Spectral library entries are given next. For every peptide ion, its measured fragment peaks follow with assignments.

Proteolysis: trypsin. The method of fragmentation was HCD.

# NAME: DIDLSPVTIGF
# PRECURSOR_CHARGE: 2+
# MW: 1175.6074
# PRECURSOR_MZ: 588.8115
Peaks
84.044 = 6%
84.080 = 5%
86.096 = 100% (imm L/I)
87.044 = 4%
88.039 = 2% (a1)
88.075 = 21%
89.059 = 8%
91.699 = 2%
97.064 = 2%
101.070 = 5%
102.054 = 6%
110.071 = 2%
120.080 = 78% (imm F)
129.101 = 6%
130.049 = 3%
130.086 = 3%
133.085 = 7%
136.075 = 11%
141.102 = 4%
143.117 = 12% (internal IG-CO)
147.076 = 3%
147.112 = 4%
156.101 = 3%
166.085 = 77% (y1)
169.133 = 13% (internal PV-CO)
171.112 = 6% (internal IG)
177.101 = 36%
182.080 = 2%
183.112 = 5%
183.148 = 3%
185.091 = 3% (internal SP)
187.143 = 26% (internal TI-CO)
197.128 = 11% (internal PV)
200.138 = 2%
201.122 = 88% (a2)
205.096 = 3% (y2-H2O)
211.143 = 2%
215.138 = 12% (internal TI)
223.106 = 44% (y2)
229.117 = 23% (b2)
233.102 = 2%
251.101 = 2%
254.147 = 3% (internal TIG-H2O)
263.138 = 2%
266.148 = 3% (internal SPV-H2O)
272.157 = 3% (internal TIG)
280.164 = 16% (internal LSP-H2O)
284.159 = 3% (internal SPV)
298.138 = 3%
298.174 = 10% (internal LSP)
306.118 = 3%
312.153 = 3%
316.149 = 5% (a3)
326.168 = 3%
336.190 = 2% (y3)
344.143 = 19% (b3)
367.195 = 6%
393.248 = 2%
413.162 = 2%
431.173 = 3%
457.226 = 2% (b4)
538.285 = 2%
544.256 = 3% (b5)
671.239 = 2%
$$$$
Confidence: very strong